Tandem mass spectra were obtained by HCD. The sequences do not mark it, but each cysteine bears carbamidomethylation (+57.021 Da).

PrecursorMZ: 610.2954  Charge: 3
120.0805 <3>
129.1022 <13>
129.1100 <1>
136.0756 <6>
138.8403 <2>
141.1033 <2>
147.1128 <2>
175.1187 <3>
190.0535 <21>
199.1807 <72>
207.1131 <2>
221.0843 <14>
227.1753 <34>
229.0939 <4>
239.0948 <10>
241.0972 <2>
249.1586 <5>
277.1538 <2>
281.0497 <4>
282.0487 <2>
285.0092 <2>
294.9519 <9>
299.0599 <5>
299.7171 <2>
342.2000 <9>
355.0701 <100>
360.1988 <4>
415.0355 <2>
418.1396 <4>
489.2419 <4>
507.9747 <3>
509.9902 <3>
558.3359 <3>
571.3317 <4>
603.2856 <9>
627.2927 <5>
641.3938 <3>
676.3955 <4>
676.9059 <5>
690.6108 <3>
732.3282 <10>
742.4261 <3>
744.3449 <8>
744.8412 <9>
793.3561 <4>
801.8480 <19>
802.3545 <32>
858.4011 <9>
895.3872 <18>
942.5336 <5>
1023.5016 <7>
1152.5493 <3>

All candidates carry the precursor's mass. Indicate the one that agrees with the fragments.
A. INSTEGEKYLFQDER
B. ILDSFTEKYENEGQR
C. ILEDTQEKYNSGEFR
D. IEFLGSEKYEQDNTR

B.

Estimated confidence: almost certain, 99%
Annotated peaks:
imm. F	120.0805
imm. Y	136.0756
y1	175.1187
a2	199.1807
b2	227.1753
b3	342.2000
y3	360.1988
y4	489.2419
y5	603.2856
y10++	627.2927
y6	732.3282
y12++	744.3449
y12++ iso1	744.8412
y13-NH3++	793.3561
y13++	801.8480
y13++ iso1	802.3545
y14++	858.4011
y7	895.3872
y8	1023.5016
y9	1152.5493